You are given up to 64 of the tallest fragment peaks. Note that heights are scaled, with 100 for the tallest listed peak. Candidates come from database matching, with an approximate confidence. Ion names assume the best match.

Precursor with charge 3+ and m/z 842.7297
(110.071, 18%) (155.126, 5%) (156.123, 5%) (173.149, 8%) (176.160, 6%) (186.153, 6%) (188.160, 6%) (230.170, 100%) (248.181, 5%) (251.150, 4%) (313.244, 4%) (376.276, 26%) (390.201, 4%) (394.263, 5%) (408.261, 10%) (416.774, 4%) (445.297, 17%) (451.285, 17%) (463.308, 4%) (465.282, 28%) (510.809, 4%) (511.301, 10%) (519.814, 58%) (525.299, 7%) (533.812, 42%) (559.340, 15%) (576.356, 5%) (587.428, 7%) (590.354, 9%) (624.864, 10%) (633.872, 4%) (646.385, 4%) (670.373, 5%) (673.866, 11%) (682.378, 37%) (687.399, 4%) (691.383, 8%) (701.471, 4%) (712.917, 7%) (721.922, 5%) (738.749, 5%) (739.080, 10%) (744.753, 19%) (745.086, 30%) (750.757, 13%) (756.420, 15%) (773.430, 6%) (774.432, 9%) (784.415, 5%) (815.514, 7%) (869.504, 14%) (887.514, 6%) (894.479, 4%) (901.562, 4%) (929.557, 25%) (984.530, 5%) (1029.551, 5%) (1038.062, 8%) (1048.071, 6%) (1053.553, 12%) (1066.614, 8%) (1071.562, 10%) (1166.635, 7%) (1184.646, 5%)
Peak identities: 376.276 = y1; 587.428 = b1; 701.471 = b2; 815.514 = b3; 408.261 = b3++; 929.557 = b4; 465.282 = b4++; 1066.614 = b5; 533.812 = b5++; 590.354 = b6++; 445.297 = y2-H3PO4; 559.340 = y3-H3PO4; 687.399 = y4-H3PO4; 525.299 = b5-NH3++; 624.864 = b7-H3PO4++; 682.378 = b8-H3PO4++; 901.562 = a4; 110.071 = imm. H; 230.170 = whole tag
Putative peptide: [+229.1629]-K[+229.1629]NNNHLS[+79.9663]DIS[+79.9663]QNS[+79.9663]K[+229.1629] [98%]
Molecular formula: C88[13C]12H170N26[15N]3O40P3
Error: -0.5 ppm
Share of listed intensity explained: 49%
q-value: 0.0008
Protein match: Heat shock protein 86 family protein (PF3D7_0708500, Q8IC04)
Position in protein: 710-723
Organism: Plasmodium falciparum
Residues the ladder does not order: S7-S13

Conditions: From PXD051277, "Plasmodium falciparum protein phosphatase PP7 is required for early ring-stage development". Sampled organism(s): Plasmodium falciparum 3D7. Recorded for this sample: strain: 3D7 DiCre PP7-HA:loxP; material: schizonts (saponin-lysed parasite pellet); medium: RPMI 1640 with Albumax II in human erythrocytes; extract: SMOAC phosphopeptide enrichment, basic reversed-phase fractionation; tmt channels: vehicle (DMSO) vs rapamycin-induced PP7 disruption, 5 each; fraction: fraction 4. Peptides were produced with trypsin as the protease. The spectra come from Orbitrap Eclipse, and fragmentation was by HCD.